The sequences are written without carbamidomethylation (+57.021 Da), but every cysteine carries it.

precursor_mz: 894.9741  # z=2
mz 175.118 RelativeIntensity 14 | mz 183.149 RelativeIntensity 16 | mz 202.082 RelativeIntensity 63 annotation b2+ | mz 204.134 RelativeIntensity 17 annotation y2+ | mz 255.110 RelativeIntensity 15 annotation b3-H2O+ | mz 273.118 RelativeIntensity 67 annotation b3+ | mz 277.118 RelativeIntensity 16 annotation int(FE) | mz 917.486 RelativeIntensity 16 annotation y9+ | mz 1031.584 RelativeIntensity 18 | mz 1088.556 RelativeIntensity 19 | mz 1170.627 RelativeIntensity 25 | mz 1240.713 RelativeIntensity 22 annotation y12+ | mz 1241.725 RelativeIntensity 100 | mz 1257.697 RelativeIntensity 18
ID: NSAFEPILGDESVILGK, 0.90
PTMs: none | Chemical formula: C80H129N19O27 | Theoretical neutral mass: 1787.9305 Da | Intensity explained: 51% | Bonds covered: 5 of 16 | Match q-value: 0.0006 | Order taken from the database: N1-S2, F4-E5, P6-L8, G9-L15, G16-K17

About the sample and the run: The analysed material came from Microbacterium sp. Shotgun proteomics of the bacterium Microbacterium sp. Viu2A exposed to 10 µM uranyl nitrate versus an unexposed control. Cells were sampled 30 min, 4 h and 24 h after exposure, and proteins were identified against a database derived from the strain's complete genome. Conditions of this sample: strain: Viu2A. Enzyme: trypsin. Source instrument: Q Exactive HF.